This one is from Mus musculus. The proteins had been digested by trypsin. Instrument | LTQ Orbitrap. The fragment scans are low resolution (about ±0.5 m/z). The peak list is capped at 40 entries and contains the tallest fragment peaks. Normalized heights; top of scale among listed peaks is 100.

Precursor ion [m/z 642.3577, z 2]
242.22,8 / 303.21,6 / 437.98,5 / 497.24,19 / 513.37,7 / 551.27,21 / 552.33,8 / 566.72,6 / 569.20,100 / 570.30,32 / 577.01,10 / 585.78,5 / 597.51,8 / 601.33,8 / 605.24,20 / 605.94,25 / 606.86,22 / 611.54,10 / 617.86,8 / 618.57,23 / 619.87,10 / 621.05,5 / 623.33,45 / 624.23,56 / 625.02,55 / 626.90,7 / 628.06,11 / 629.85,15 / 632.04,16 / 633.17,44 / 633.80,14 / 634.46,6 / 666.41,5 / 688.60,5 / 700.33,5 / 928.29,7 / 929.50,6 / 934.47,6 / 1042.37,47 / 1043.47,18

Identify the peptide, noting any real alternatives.
LQNNNVYTIAK(+6.02)
Estimated probability: 0.99

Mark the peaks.
601.33 -> y5, 700.33 -> y6 +V, 928.29 -> y8 +NN, 1042.37 -> y9 +N, 585.78 -> y10(2+) +Q, 242.22 -> b2 +LQ, 577.01 -> y10-H2O(2+), 666.41 -> b6-NH3, 633.17 -> precursor-H2O(2+)

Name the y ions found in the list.
y5, y6, y8, y9 and y10.

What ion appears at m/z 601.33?
What appears at m/z 601.33 is y5, namely the last 5 residues (YTIAK), charge 1+.

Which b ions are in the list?
b2.